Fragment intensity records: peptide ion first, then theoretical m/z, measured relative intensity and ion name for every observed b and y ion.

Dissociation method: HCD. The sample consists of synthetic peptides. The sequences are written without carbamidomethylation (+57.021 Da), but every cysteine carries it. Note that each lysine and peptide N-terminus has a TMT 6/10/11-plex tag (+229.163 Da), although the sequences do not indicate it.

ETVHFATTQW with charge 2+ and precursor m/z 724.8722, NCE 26
205.097 5 y1
333.156 30 y2
359.213 4 b1
422.232 58 b5++
434.203 11 y3
457.750 79 b6++
460.260 10 b2
508.274 56 b7++
535.251 9 y4
558.798 35 b8++
559.329 53 b3
606.288 6 y5
622.827 100 b9++
696.388 76 b4
753.357 5 y6
843.456 43 b5
890.416 6 y7
914.493 47 b6
1015.541 22 b7
1116.589 12 b8
1244.647 3 b9

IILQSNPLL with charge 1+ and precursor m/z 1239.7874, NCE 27
342.239 5 y3
343.254 15 b1
456.282 2 y4
456.338 25 b2
569.422 33 b3
671.372 2 y6
697.481 47 b4
784.513 34 b5
897.540 4 y8
898.556 100 b6
995.609 6 b7
1108.693 25 b8

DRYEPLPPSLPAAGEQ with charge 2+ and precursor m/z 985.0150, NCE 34
147.076 66 y1
276.119 8 y2
333.140 9 y3
345.197 20 b1
404.178 22 y4
475.215 5 y5
501.298 13 b2
572.267 100 y6
599.327 21 b8++
642.843 82 b9++
664.362 8 b3
699.385 57 b10++
747.911 17 b11++
783.430 35 b12++
793.404 45 b4
818.948 13 b13++
847.459 11 b14++
869.436 7 y9
890.457 9 b5
911.980 14 b15++
966.489 44 y10
1003.541 79 b6
1100.594 8 b7
1197.646 1 b8
1284.679 21 b9
1397.763 24 b10
1565.853 4 b12
1624.833 2 y15
1636.890 2 b13
1693.911 2 b14
1822.954 2 b15

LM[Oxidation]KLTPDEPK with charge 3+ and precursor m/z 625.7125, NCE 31
343.254 8 b1
376.276 11 y1
407.729 8 y5++
424.277 5 b3++
458.253 2 y6++
473.328 53 y2
480.819 24 b4++
531.343 100 b5++
602.371 52 y3
637.383 72 b7++
693.424 6 y8++
701.904 27 b8++
717.398 8 y4
750.431 3 b9++
766.942 9 y9++
814.451 87 y5
915.498 14 y6
1028.583 3 y7
1061.679 5 b5
1402.802 2 b8

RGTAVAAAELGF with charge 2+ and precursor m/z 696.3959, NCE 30
166.086 7 y1
223.108 11 y2
336.192 4 y3
393.245 5 b6++
428.764 12 b7++
464.282 23 b8++
528.804 100 b9++
585.346 34 b10++
613.856 27 b11++
714.446 3 b5
785.483 3 b6
856.520 5 b7
927.557 6 b8
1056.600 20 b9
1169.684 2 b10
1226.705 1 b11

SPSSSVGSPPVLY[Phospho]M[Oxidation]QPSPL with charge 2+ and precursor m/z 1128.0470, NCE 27
229.155 90 y2
317.202 8 b1
413.239 64 y4
541.298 10 y5
675.351 8 b5
774.419 23 b6
831.441 9 b7
918.473 100 b8
931.363 8 y7
1044.447 9 y8
1211.647 33 b11
1324.731 32 b12
1337.621 34 y11
1481.675 8 y13
1567.761 12 b13
1714.796 10 b14
1842.855 30 b15

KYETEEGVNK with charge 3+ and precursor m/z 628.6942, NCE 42
294.218 23 b1++
375.749 19 b2++
376.276 64 y1
440.271 89 b3++
490.319 100 y2
490.794 23 b4++
555.316 65 b5++
587.428 27 b1
589.387 20 y3
619.837 60 b6++
646.409 69 y4
648.348 92 b7++
697.882 18 b8++
750.491 9 b2
754.904 14 b9++
775.451 32 y5
879.534 15 b3
904.494 15 y6
980.582 4 b4
1005.541 17 y7
1109.624 11 b5
1134.584 4 y8
1238.667 12 b6
1295.688 12 b7
1297.647 12 y9
1394.757 5 b8
1508.800 4 b9

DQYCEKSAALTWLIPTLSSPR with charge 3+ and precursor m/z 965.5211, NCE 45
175.119 32 y1
272.172 48 y2
345.197 100 b1
359.204 14 y3
446.236 15 y4
473.256 49 b2
559.320 14 y5
636.319 25 b3
641.829 26 b6++
660.367 9 y6
685.345 47 b7++
720.863 57 b8++
756.382 75 b9++
757.420 75 y7
796.350 18 b4
812.924 34 b10++
863.448 24 b11++
870.504 19 y8
925.392 20 b5
956.487 4 b12++
983.588 12 y9
1169.668 11 y10
1270.715 7 y11
1282.650 6 b6
1440.719 4 b8
1454.837 3 y13
1612.906 4 y15

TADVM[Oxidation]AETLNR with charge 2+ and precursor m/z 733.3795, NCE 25
175.119 24 y1
289.162 5 y2
331.218 24 b1
402.255 16 b2
503.294 39 y4
517.282 100 b3
616.350 12 b4
632.336 2 y5
703.373 7 y6
850.409 4 y7
949.477 30 y8
963.465 14 b7
1064.504 7 y9
1135.541 5 y10

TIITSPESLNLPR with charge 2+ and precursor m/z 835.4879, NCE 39
175.119 13 y1
272.172 41 y2
331.218 100 b1
385.256 12 y3
444.302 79 b2
499.299 6 y4
557.386 44 b3
612.383 4 y5
658.434 26 b4
699.415 24 y6
745.466 33 b5
925.510 20 y8
971.561 7 b7
1012.542 11 y9
1058.593 6 b8
1113.590 20 y10
1171.677 3 b9
1226.674 12 y11
1285.720 4 b10
1339.758 5 y12

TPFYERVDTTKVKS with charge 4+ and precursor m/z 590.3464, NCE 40
331.218 100 b1
460.321 11 y4++
463.308 28 y2
497.980 20 y9+++
510.845 14 y5++
512.277 24 b6++
561.368 97 y6++
562.376 27 y3
575.339 83 b3
595.349 5 y11+++
599.670 9 b11+++
618.882 51 y7++
619.324 59 b8++
668.416 51 y8++
669.848 4 b9++
676.723 84 y13+++
738.402 34 b4
867.445 14 b5
1014.580 10 y13++
1023.546 32 b6

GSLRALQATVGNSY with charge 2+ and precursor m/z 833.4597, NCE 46
182.081 100 y1
269.113 63 y2
287.192 37 b1
374.224 80 b2
478.298 76 b7++
487.308 67 b3
513.817 30 b8++
564.340 33 b9++
613.875 9 b10++
642.385 15 b11++
643.409 26 b4
699.407 9 b12++
714.446 7 b5
827.530 26 b6
955.589 15 b7
1026.626 7 b8
1127.673 4 b9

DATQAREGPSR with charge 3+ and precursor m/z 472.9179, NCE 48
175.119 78 y1
180.106 2 y3++
262.151 8 y2
345.197 80 b1
359.204 11 y3
386.707 1 y7++
416.234 100 b2
436.743 8 b6++
501.264 5 b7++
517.282 29 b3
529.775 5 b8++
536.778 5 y10++
545.268 22 y5
645.341 15 b4
716.378 8 b5